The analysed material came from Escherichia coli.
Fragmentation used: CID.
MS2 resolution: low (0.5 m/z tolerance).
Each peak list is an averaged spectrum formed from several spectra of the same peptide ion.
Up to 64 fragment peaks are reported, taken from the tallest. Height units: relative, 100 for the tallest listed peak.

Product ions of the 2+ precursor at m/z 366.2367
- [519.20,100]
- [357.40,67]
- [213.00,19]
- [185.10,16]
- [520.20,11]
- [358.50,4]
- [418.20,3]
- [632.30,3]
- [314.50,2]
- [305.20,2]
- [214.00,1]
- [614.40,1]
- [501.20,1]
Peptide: VITLTGK
Match confidence: 85%
Also possible: VLTGLTK (prob. 10%)
Calculated mass: 730.4589 Da | Share of listed intensity explained: 96% | From protein: Phosphoheptose isomerase (gmhA, P63224) | Taxon: Escherichia coli
Ions assigned for the leading candidate: a2+ at 185.10 | b2+ at 213.00 | y3+ at 305.20 | p-H2O++ at 357.40 | y4+ at 418.20 | y5-H2O+ at 501.20 | y5+ at 519.20 | y5+ M+1 at 520.20 | y6+ at 632.30